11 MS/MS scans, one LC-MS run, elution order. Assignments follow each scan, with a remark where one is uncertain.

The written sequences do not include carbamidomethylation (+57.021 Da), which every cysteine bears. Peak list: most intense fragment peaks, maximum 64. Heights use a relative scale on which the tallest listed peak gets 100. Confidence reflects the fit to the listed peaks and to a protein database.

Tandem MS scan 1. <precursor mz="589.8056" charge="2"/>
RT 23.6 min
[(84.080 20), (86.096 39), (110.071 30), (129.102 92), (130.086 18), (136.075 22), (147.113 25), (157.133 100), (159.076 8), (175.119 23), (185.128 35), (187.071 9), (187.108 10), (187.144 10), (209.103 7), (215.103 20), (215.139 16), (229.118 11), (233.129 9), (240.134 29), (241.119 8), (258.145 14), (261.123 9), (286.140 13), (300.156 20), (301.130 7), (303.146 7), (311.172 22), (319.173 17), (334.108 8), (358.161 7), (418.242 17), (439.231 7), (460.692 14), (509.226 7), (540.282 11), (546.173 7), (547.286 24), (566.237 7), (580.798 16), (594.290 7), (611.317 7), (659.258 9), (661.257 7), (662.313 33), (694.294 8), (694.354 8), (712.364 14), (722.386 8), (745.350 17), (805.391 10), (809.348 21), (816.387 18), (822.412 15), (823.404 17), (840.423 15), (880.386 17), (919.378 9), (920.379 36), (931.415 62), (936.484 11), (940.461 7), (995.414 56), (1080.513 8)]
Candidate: IEDVKFEGNK (probable)
Intensity explained: 22%
Peaks accounted for: {"y1-H2O": 129.102, "L/I immonium": 86.096, "y1": 147.113, "K-NH3 immonium": 84.080, "y1-NH3": 130.086, "p-H2O²⁺": 580.798, "a2": 215.139, "y8": 936.484, "y6": 722.386, "y5": 594.290, "b3": 358.161}
Likely interfering peptide: AIDAM[+15.9949]DEVGSR [z=2] - y1 175.119, b2 185.128, b3 300.156, y3 319.173, y4 418.242, y5 547.286, y6 662.313, y7 809.348, y8 880.386, y9 995.414

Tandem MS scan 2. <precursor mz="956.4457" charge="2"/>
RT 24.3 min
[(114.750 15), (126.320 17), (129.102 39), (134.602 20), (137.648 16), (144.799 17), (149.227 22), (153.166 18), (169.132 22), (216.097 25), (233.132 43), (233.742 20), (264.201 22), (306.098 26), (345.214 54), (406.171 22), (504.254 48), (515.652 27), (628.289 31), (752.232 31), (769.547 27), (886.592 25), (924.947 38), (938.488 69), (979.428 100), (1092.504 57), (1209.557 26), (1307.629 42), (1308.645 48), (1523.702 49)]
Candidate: M[+15.9949]IQSESKLTVCDNSGAR (probable)
Intensity explained: 39%
Protein match: Large ribosomal subunit protein uL14 (rplN, A0A0H5B628)
Peaks accounted for: {"y9": 979.428, "y10": 1092.504, "y14": 1523.702, "y5": 504.254, "a2": 233.132, "y12": 1307.629, "b6-CH4SO": 628.289, "internal SGA": 216.097}

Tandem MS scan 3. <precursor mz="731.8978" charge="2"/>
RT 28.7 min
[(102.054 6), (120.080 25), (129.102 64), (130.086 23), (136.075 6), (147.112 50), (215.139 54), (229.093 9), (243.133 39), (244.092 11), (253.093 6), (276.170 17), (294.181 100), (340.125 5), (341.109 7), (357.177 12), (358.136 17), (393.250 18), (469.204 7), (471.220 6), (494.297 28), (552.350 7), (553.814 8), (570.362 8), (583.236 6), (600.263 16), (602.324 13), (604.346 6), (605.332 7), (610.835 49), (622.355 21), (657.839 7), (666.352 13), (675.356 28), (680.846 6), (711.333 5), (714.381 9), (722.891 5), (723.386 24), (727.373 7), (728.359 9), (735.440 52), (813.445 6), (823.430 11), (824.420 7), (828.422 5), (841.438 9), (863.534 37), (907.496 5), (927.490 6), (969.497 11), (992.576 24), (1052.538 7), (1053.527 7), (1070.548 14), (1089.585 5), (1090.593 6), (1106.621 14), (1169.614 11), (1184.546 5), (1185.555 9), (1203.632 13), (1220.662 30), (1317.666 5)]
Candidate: LENNEKLQTVFK (confident)
Intensity explained: 90%
Peaks accounted for: {"y2": 294.181, "y1-H2O": 129.102, "a2": 215.139, "y6": 735.440, "y1": 147.112, "y10²⁺": 610.835, "b2": 243.133, "y7": 863.534, "y10": 1220.662, "y4": 494.297, "y11²⁺": 675.356, "F immonium": 120.080, "y8": 992.576, "p-NH3²⁺": 723.386, "y1-NH3": 130.086, "y5": 622.355, "y3": 393.250, "y2-H2O": 276.170, "internal ENN": 358.136, "b5": 600.263, "b9": 1070.548, "y9": 1106.621, "y10-NH3²⁺": 602.324, "y10-NH3": 1203.632, "y11-H2O²⁺": 666.352, "b3": 357.177, "b8": 969.497, "b10": 1169.614, "b7-H2O": 823.430, "internal EN": 244.092, "internal NN": 229.093, "b7": 841.438, "b6": 728.359, "y9²⁺": 553.814, "b9-NH3": 1053.527, "b7-NH3": 824.420, "y5-NH3": 605.332, "b9-H2O": 1052.538, "b5-NH3": 583.236, "b4": 471.220, "E immonium": 102.054, "y5-H2O": 604.346, "y9-NH3 iso1": 1090.593, "a7": 813.445, "b6-NH3": 711.333, "y9-NH3": 1089.585, "p-H2O²⁺": 722.891, "internal ENN-H2O": 340.125}

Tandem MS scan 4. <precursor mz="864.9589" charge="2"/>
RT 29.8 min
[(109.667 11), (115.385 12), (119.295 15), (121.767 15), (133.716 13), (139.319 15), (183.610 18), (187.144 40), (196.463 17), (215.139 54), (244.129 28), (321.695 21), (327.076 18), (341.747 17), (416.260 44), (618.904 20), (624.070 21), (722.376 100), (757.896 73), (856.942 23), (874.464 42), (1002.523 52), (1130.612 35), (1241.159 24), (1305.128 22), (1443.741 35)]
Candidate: TIAPTDKQTIEDLQR (probable)
Intensity explained: 64%
Peaks accounted for: {"y12²⁺": 722.376, "y13²⁺": 757.896, "b2": 215.139, "y8": 1002.523, "y3": 416.260, "y7": 874.464, "a2": 187.144, "y9": 1130.612, "y12": 1443.741, "internal DK": 244.129}

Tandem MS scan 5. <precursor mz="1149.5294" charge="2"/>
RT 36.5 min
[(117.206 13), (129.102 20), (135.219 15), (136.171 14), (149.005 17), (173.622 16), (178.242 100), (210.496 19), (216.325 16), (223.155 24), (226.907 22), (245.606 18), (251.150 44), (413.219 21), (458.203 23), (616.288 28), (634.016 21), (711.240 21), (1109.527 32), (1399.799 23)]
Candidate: KSDLGDLNAFPYM[+15.9949]LHM[+15.9949]GDNK (possible)
Peaks accounted for: {"b6": 616.288, "y1-H2O": 129.102}

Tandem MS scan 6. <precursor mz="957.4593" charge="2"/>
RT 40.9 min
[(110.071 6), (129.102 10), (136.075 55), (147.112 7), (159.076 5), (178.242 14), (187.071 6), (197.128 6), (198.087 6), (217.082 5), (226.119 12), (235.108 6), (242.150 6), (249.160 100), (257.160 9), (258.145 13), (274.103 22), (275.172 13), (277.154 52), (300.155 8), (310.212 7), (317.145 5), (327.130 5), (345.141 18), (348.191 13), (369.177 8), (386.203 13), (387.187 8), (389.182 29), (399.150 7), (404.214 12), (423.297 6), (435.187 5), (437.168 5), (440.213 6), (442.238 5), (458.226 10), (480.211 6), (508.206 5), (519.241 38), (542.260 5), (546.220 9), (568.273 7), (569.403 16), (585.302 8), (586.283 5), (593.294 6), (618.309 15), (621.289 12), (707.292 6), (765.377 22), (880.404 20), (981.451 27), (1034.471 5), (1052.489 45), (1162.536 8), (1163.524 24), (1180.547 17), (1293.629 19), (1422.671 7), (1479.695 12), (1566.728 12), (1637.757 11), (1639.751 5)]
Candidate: YIASGELQATDFVDEQK (confident)
Intensity explained: 77%
Peaks accounted for: {"a2": 249.160, "Y immonium": 136.075, "b2": 277.154, "y9": 1052.489, "y4": 519.241, "y8": 981.451, "y10-NH3": 1163.524, "internal SGE": 274.103, "y6": 765.377, "y7": 880.404, "y11": 1293.629, "internal ASGE": 345.141, "y10": 1180.547, "y5": 618.309, "y3-H2O": 386.203, "y2-NH3": 258.145, "y2": 275.172, "b3": 348.191, "b6": 621.289, "y13": 1479.695, "y14": 1566.728, "y3": 404.214, "y15": 1637.757, "y1-H2O": 129.102, "y2-H2O": 257.160, "y3-NH3": 387.187, "internal GEL": 300.155, "y10-H2O": 1162.536, "y1": 147.112, "y12": 1422.671, "a6": 593.294, "internal GE": 187.071, "internal LQ": 242.150, "internal AS": 159.076, "internal ATDF": 435.187, "internal TD": 217.082, "b15": 1639.751, "y9-H2O": 1034.471}

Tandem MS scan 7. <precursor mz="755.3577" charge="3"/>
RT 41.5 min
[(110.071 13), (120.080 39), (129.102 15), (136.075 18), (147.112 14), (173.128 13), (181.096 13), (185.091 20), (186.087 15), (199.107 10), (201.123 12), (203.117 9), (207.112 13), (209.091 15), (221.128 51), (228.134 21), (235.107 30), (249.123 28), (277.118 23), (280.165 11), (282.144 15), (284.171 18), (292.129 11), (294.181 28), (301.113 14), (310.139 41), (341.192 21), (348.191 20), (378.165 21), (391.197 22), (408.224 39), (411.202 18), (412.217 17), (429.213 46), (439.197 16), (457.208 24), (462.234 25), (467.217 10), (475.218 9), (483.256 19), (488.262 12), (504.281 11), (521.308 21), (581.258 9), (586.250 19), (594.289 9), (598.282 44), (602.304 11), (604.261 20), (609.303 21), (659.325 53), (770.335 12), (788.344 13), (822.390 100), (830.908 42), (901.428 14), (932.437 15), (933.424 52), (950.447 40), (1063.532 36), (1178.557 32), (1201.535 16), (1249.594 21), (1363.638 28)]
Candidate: EPTFEPSINADIQYGNFGHK (confident)
Intensity explained: 75%
Peaks accounted for: {"y7": 822.390, "y6": 659.325, "y8-NH3": 933.424, "internal TF-CO": 221.128, "internal PSINAD": 598.282, "y15²⁺": 830.908, "b3-H2O": 310.139, "y8": 950.447, "F immonium": 120.080, "y9": 1063.532, "y10": 1178.557, "internal TF": 249.123, "y12": 1363.638, "internal IQYG": 462.234, "b4-H2O": 457.208, "internal FE": 277.118, "y3": 341.192, "internal IN": 228.134, "internal TFE": 378.165, "y11": 1249.594, "internal PS": 185.091, "b5": 604.261, "b5-H2O": 586.250, "internal PSINA": 483.256, "y2": 284.171, "Y immonium": 136.075, "internal PSIN": 412.217, "b11": 1201.535, "y1-H2O": 129.102, "internal NA": 186.087, "b2-H2O": 209.091, "internal NAD": 301.113, "b8": 901.428, "y1": 147.112, "internal SI-CO": 173.128, "H immonium": 110.071, "b7": 788.344, "internal SI": 201.123, "y4": 488.262, "b7-H2O": 770.335, "internal QY": 292.129, "y5": 602.304, "a2": 199.107, "y8-NH3²⁺": 467.217, "b4": 475.218}

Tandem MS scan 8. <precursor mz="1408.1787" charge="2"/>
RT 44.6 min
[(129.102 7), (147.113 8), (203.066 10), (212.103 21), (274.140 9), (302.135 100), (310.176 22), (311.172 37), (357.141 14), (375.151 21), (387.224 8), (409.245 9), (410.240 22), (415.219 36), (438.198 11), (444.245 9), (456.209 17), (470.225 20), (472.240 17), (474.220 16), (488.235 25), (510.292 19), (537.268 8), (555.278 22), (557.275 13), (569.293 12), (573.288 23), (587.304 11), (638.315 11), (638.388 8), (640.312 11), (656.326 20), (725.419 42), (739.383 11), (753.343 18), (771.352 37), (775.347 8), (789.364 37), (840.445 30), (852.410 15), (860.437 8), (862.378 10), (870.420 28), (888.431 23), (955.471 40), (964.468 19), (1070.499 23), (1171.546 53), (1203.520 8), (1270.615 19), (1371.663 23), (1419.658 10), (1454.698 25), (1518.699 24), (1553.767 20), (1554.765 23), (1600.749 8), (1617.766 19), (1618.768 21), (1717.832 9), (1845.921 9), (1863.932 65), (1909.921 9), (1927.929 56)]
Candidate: SDVLGTTDVPNVVM[+15.9949]TVTDDDSKTVYK (confident)
Intensity explained: 81%
Peaks accounted for: {"b3": 302.135, "y17-CH4SO": 1863.932, "y17": 1927.929, "y10": 1171.546, "y6": 725.419, "y8": 955.471, "b8-H2O": 771.352, "internal VPN": 311.172, "b8": 789.364, "b4": 415.219, "y7": 840.445, "b9-H2O": 870.420, "y13-CH4SO": 1454.698, "y13": 1518.699, "y12": 1371.663, "y14-CH4SO iso1": 1554.765, "y9": 1070.499, "b6": 573.288, "b9": 888.431, "internal VPNV": 410.240, "b6-H2O": 555.278, "y2": 310.176, "y14 iso1": 1618.768, "internal GTTD": 375.151, "internal PN": 212.103, "y14-CH4SO": 1553.767, "b7-H2O": 656.326, "y17²⁺": 964.468, "y11": 1270.615, "y4": 510.292, "y14": 1617.766, "b5": 472.240, "internal PNVVM[+15.9949]": 557.275, "b2": 203.066, "a3": 274.140, "y3": 409.245, "a5": 444.245, "y17-H2O": 1909.921, "a4": 387.224, "a9": 860.437, "y5": 638.388, "y14-NH3": 1600.749, "y1": 147.113, "y1-H2O": 129.102}

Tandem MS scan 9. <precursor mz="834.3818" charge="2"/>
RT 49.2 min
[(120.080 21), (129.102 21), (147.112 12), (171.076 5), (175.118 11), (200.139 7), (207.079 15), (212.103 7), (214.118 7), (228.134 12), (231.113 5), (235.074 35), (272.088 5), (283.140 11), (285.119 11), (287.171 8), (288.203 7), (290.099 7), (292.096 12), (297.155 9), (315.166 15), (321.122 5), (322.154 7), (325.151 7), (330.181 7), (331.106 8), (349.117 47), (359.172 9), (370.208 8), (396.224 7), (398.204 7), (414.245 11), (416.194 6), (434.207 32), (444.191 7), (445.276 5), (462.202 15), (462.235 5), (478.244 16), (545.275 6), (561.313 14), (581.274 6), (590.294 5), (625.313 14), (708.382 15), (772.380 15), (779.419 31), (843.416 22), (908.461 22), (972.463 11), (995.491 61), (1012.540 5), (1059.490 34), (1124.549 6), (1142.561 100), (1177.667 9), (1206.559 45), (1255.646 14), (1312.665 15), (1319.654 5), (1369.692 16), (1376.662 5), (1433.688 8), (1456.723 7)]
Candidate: M[+15.9949]SGGIFSEAFFGVM[+15.9949]R (confident)
Intensity explained: 80%
Peaks accounted for: {"y10-CH4SO": 1142.561, "y9-CH4SO": 995.491, "b4": 349.117, "y10": 1206.559, "b2": 235.074, "y9": 1059.490, "a5": 434.207, "y7-CH4SO": 779.419, "y7": 843.416, "y8-CH4SO": 908.461, "F immonium": 120.080, "y13-CH4SO": 1369.692, "y4": 478.244, "b5": 462.202, "y6-CH4SO": 708.382, "y6": 772.380, "y12-CH4SO": 1312.665, "a2": 207.079, "internal SGGI": 315.166, "y5-CH4SO": 561.313, "y11-CH4SO": 1255.646, "y5": 625.313, "b3": 292.096, "internal GGI": 228.134, "y1": 175.118, "y8": 972.463, "b4-CH4SO": 285.119, "y4-CH4SO": 414.245, "b4-H2O": 331.106, "y13": 1433.688, "y14-CH4SO": 1456.723, "b5-CH4SO": 398.204, "b5-H2O": 444.191, "y2": 322.154, "b6-CH4SO": 545.275, "b2-CH4SO": 171.076, "y11": 1319.654, "a4": 321.122, "y12": 1376.662}

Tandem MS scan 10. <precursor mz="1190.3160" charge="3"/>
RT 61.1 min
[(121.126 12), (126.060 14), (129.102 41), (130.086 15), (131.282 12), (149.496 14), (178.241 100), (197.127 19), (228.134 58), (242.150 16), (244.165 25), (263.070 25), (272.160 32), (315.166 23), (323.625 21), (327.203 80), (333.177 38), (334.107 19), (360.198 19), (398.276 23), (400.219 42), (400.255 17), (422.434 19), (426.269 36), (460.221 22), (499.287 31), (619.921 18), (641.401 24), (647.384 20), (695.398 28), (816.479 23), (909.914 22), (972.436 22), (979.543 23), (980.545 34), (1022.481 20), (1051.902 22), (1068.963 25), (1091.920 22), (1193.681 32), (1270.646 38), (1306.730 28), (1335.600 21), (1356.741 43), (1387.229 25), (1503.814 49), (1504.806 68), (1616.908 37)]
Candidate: TGIQVGLKPAGGINTVM[+15.9949]DAIIFYTIYKEILGEK (probable)
Intensity explained: 48%
Peaks accounted for: {"y12 iso1": 1504.806, "internal GGI": 228.134, "y12": 1503.814, "y11": 1356.741, "b4": 400.219, "y1-H2O": 129.102, "y3": 333.177, "y13": 1616.908, "y10": 1193.681, "b3": 272.160, "b5": 499.287, "b15-H2O²⁺": 695.398, "b14": 1306.730, "a3": 244.165, "y3-H2O": 315.166, "y7": 816.479, "y8": 979.543, "internal VGLK": 398.276, "internal M[+15.9949]DA": 334.107, "y1-NH3": 130.086}

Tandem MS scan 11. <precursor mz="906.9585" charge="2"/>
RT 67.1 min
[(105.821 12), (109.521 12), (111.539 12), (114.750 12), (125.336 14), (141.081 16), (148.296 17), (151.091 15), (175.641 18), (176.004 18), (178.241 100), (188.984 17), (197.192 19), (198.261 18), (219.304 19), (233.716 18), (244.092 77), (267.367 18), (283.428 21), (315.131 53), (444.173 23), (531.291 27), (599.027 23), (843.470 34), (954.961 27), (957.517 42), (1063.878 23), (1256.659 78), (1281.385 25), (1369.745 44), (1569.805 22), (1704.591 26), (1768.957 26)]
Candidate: DQAEIDALNAQINELR (probable)
Intensity explained: 43%
Peaks accounted for: {"y11": 1256.659, "b2": 244.092, "b3": 315.131, "y12": 1369.745, "y8": 957.517, "y7": 843.470, "y4": 531.291, "b4": 444.173, "y14": 1569.805}

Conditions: The sample was prepared from Prevotella intermedia ATCC 25611 = DSM 20706. Sample details: strain: ATCC 25611; medium: brain-heart infusion and tryptic soy broth with hemin, vitamin K and cysteine; time: 24 h growth. enzyme=trypsin. Spectrometer: Orbitrap Fusion Lumos.